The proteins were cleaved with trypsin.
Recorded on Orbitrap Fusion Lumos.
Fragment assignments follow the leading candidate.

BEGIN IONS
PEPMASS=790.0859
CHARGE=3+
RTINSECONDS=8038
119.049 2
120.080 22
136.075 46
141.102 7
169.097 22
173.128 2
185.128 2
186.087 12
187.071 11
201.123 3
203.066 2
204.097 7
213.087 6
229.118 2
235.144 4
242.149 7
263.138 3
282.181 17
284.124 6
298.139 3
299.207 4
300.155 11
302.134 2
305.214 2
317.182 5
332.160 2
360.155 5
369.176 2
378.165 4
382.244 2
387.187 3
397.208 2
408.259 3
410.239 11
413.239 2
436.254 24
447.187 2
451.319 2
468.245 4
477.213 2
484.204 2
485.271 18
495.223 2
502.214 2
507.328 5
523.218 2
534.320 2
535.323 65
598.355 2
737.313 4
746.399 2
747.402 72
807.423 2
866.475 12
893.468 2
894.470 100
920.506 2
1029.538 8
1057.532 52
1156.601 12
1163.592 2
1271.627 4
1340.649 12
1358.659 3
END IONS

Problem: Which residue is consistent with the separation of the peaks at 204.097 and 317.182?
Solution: For a gap of 113.085, the match is leucine or isoleucine (L/I), with residue mass 113.084.

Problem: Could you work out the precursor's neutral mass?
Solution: It comes to 2367.236 Da, via (m/z − 1.00728) × 3.

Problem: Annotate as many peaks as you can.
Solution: 204.10 -> y(2), 317.18 -> y(3), 485.27 -> y(5), 598.36 -> y(6), 436.25 -> b(1), 535.32 -> b(2), 747.40 -> b(4), 894.47 -> b(5), 1057.53 -> b(6), 1156.60 -> b(7), 1271.63 -> b(8), 1358.66 -> b(9), 186.09 -> y(2)-H2O, 187.07 -> y(2)-NH3, 300.16 -> y(3)-NH3, 468.25 -> y(5)-NH3, 1340.65 -> b(9)-H2O, 408.26 -> a(1), 507.33 -> a(2), 866.48 -> a(5), 1029.54 -> a(6), 141.10 -> internal PA-CO, 169.10 -> internal PA, 173.13 -> internal SI-CO, 185.13 -> internal IA, 201.12 -> internal SI, 203.07 -> internal DS, 213.09 -> internal PD, 229.12 -> internal DL, 235.14 -> internal YV-CO, 242.15 -> internal LQ, 263.14 -> internal YV, 282.18 -> internal LPA, 284.12 -> internal VDS-H2O, 302.13 -> internal VDS, 360.16 -> internal PDF, 378.17 -> internal YVD, 387.19 -> internal DSIA, 410.24 -> internal PALQ, 413.24 -> internal IADL, 523.22 -> internal PDFY, 737.31 -> internal PDFYVD, 120.08 -> F immonium, 136.08 -> Y immonium, 305.21 -> intact tag

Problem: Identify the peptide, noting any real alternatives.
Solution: (tmtpro)-MVPDFYVDSIADLLPALQG (confidence 0.99)

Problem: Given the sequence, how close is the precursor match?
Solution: The calculated value is m/z 790.0858, and the resulting error is +0.1 ppm.

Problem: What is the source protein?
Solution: Glycerol-3-phosphate phosphatase (Pgp, Q8CHP8), residues 303 to 321.